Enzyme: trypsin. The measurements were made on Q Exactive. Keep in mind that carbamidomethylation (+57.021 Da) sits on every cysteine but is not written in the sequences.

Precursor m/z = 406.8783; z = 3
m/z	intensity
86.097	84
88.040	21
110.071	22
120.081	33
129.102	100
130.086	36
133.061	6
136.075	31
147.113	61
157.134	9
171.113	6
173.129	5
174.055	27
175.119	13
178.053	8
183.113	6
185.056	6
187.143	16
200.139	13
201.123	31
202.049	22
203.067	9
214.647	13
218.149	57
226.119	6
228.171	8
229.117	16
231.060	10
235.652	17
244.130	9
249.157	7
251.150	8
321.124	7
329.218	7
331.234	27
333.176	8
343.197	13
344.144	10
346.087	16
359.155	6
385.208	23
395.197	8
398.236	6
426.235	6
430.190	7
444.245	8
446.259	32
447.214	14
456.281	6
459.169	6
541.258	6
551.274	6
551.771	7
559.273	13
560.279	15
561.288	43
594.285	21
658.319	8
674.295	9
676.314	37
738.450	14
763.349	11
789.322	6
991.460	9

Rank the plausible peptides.
VKDLSDDDLAK, 0.99

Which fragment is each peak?
mz,ion
129.102,y1-H2O
86.097,immonium L/I
147.113,y1
218.149,y2
561.288,y5
676.314,y6
130.086,y1-NH3
446.259,y4
201.123,y2-NH3
331.234,y3
88.040,immonium D
229.117,DL internal
346.087,DDD internal
560.279,y10^2+
200.139,y2-H2O
343.197,b3
763.349,y7
231.060,DD internal
344.144,DDL internal
203.067,SD internal
244.130,KD internal
991.460,y9
228.171,b2
444.245,KDLS internal
551.771,y10-NH3^2+
456.281,b4
551.274,y10-H2O^2+
459.169,DDDL internal
185.056,SD-H2O internal